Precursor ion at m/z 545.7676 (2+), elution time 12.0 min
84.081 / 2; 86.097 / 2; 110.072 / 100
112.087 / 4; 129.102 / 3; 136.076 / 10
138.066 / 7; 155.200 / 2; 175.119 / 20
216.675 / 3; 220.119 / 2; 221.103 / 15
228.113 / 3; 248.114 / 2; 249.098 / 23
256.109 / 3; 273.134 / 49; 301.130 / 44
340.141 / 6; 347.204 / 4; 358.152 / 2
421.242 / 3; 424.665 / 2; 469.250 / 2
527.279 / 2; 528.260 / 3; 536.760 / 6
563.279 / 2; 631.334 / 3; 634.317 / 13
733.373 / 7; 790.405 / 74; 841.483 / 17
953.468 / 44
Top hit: HYGVASETAR
Conf.: high
Not ruled out: none
Modifications: none; Monoisotopic mass: 1089.5203 Da; Precursor error: +0.3 ppm; Bond coverage: 7 of 9; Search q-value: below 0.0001; Source protein: Regulatory protein KorSA, GntR-family transcriptional regulator (FRAAL0287, Q0RTY2); Residues: 39-48; Observed mass: 1089.521 Da; Order taken from the database: S6-E7, T8-A9
Ion assignments: 175.12 (y1) | 347.20 (y3) | 563.28 (y5) | 634.32 (y6) | 790.41 (y8) | 953.47 (y9) | 301.13 (b2) | 358.15 (b3) | 528.26 (b5) | 340.14 (b3-H2O) | 273.13 (a2) | 536.76 (precursor-H2O++) | 110.07 (imm(H)) | 112.09 (imm(R-NH3)) | 136.08 (imm(Y))

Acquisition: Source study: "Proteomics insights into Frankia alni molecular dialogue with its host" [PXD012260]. This one is from Frankia alni ACN14a. Proteomic profiling of the nitrogen-fixing actinobacterium Frankia alni ACN14a to define proteins involved in its molecular dialogue with its actinorhizal plant host. The sample: strain: ACN14a. Digestion: trypsin. Data were collected on Q Exactive.